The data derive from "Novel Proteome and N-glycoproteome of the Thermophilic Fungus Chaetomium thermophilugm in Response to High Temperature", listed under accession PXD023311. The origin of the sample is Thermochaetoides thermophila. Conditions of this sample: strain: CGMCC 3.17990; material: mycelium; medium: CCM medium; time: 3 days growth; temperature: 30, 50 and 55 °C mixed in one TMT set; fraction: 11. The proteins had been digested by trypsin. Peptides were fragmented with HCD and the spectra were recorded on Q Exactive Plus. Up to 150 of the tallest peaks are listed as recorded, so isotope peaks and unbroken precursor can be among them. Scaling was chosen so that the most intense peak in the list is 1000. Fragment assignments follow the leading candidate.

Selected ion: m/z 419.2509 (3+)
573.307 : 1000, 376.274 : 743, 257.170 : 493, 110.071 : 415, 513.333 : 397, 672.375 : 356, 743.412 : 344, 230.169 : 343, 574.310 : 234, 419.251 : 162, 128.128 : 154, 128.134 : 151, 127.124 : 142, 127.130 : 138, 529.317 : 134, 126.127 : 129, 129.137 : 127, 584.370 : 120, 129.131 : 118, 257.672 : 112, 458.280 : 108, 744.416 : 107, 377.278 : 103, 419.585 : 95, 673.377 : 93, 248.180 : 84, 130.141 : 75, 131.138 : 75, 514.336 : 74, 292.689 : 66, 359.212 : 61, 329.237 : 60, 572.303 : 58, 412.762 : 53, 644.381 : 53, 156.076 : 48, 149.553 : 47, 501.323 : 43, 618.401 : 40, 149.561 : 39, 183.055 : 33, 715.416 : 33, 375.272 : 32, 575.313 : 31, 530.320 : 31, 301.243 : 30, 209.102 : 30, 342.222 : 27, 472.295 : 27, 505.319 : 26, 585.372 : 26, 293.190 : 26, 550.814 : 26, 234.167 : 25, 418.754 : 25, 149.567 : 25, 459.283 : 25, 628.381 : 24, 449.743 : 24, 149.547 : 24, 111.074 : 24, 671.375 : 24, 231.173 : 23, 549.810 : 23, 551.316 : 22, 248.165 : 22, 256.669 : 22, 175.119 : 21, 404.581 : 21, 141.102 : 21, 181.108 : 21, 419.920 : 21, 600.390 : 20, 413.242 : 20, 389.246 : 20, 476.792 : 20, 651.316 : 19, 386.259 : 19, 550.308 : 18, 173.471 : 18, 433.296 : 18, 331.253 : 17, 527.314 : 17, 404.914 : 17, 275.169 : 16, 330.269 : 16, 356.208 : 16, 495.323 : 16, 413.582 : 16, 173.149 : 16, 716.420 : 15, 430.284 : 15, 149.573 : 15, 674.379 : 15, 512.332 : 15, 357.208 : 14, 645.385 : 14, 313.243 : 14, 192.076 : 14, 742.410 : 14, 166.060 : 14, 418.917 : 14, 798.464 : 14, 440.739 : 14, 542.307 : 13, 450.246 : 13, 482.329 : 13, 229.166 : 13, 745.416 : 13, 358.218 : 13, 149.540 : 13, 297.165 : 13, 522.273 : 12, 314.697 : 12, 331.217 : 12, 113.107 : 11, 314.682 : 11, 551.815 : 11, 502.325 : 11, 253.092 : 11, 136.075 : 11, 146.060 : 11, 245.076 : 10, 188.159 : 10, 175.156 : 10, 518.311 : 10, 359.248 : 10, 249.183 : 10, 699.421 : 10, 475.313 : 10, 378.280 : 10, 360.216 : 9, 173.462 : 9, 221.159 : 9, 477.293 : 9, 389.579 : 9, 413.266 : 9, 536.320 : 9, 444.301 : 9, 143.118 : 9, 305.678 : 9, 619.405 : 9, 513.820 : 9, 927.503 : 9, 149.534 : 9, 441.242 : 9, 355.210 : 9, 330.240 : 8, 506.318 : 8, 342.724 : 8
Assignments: y1 = 376.274; y2 = 513.333; y2++ = 257.170; y3 = 584.370; y3++ = 292.689; y4++ = 342.222; y5 = 798.464; y6 = 927.503; b1 = 329.237; b2 = 458.280; b3 = 573.307; b4 = 672.375; b5 = 743.412; b6++ = 440.739; y1-NH3 = 359.248; y2-H2O = 495.323; a1 = 301.243; a2 = 430.284; a4 = 644.381; a5 = 715.416; precursor+++ = 419.251; int. AH-CO = 181.108; int. AH = 209.102; int. ED = 245.076; immonium H = 110.071; whole tag = 230.169; reporter ion = 126.127; reporter ion = 127.124; reporter ion = 127.130; reporter ion = 128.128; reporter ion = 128.134; reporter ion = 129.131; reporter ion = 129.137; reporter ion = 130.141; reporter ion = 131.138; immonium H 13C = 111.074; whole tag 13C = 231.173; y2++ 13C = 257.672; y3++ 13C = 293.190; b1 13C = 330.240; y4++ 13C = 342.724; y1 13C = 377.278; y1 13C2 = 378.280; precursor+++ 13C = 419.585; precursor+++ 13C2 = 419.920; b6++ 13C = 441.242; b2 13C = 459.283; y2 13C = 514.336; b3 13C = 574.310; b3 13C2 = 575.313; y3 13C = 585.372; a4 13C = 645.385; b4 13C = 673.377; b4 13C2 = 674.379; a5 13C = 716.420; b5 13C = 744.416; b5 13C2 = 745.416
Best match: [+229.1629]-VEDVAHK[+229.1629]
Assignment confidence: 0.99
Other contenders: n/a
Mods: a TMT 6/10/11-plex tag on the N-terminus and a TMT 6/10/11-plex tag on K7
Calculated mass: 1254.7338 Da
Precursor mass error: -2.3 ppm
Share of listed intensity explained: 79%
Bonds covered: 6 of 6
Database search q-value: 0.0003
Precursor neutral mass: 1254.731 Da
Stretches of unproven order: none